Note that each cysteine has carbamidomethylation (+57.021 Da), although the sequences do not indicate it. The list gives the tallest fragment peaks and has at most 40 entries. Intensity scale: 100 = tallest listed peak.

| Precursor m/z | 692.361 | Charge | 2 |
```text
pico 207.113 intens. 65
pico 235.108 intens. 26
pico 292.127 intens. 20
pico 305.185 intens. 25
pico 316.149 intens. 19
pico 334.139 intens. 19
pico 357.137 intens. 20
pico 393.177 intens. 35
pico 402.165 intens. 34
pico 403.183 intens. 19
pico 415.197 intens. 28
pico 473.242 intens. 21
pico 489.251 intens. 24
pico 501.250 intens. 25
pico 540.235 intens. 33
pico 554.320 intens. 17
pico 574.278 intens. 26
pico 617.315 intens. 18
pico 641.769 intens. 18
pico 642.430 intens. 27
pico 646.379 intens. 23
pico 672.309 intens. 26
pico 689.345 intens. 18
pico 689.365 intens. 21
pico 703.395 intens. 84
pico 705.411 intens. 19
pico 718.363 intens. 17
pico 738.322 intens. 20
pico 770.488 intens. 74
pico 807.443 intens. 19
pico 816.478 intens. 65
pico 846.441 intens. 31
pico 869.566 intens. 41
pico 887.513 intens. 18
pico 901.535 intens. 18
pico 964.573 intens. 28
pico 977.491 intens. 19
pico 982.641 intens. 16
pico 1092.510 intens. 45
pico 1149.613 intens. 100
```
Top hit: SFGEFLGELVSAK, probability 0.99
PTMs: none
Elemental formula: C64H98N14O20
Theoretical neutral mass: 1382.7082 Da
Matched intensity: 35%
Bond coverage: 6 of 12
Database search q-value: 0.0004
Neutral mass: 1382.707 Da
Termini: one end was not made by the enzyme
Fragment ions: a(2) at 207.113 | b(2) at 235.108 | b(3) at 292.127 | y(3) at 305.185 | int(FGE) at 334.139 | y(6) at 646.379 | y(7) at 703.395 | y(8) at 816.478 | y(11) at 1149.613

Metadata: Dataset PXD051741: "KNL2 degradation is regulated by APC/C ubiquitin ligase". Species: Arabidopsis thaliana. Cleavage enzyme: trypsin. Spectra from maXis.